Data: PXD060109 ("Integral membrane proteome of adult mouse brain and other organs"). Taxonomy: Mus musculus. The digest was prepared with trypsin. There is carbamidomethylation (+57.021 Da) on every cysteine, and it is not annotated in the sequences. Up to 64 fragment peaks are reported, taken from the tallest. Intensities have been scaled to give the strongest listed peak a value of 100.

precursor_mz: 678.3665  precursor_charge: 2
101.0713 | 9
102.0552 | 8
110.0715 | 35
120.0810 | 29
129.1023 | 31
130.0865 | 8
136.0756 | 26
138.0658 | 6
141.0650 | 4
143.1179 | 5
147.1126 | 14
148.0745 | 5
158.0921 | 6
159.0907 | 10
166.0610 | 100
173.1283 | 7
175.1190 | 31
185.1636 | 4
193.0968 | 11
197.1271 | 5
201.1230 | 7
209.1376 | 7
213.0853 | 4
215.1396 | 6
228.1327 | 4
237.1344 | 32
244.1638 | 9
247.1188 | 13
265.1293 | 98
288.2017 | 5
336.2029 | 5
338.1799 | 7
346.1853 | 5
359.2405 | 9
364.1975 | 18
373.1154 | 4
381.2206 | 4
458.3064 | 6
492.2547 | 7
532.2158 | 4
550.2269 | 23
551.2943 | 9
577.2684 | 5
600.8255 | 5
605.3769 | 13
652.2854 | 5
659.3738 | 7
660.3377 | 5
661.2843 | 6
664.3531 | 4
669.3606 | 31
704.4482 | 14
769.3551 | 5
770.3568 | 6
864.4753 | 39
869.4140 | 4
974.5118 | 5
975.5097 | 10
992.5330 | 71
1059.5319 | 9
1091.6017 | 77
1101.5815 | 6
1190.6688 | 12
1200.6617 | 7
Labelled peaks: b1 (166.06), b2 (265.13), y9 (1091.60), y8 (992.53), y7 (864.48), imm. H (110.07), a2 (237.13), precursor-H2O²⁺ (669.36), y1 (175.12), imm. F (120.08), b3 (364.20), y6 (704.45), y5 (605.38), b2-H2O (247.12), y10 (1190.67), y8-NH3 (975.51), imm. Q (101.07), y3 (359.24), b4 (492.25), y1-NH3 (158.09), y4 (458.31), a1 (138.07), a3 (336.20), b3-H2O (346.19), y2 (288.20), b5 (652.29), int(VQ) (228.13)
First choice: [Formyl]-HVVQCVFVAIR (90%)
Mods: formylation on the N-terminus; Precursor error: +0.3 ppm; Matched intensity: 70%; Bond coverage: 10 of 10; Neutral mass: 1354.718 Da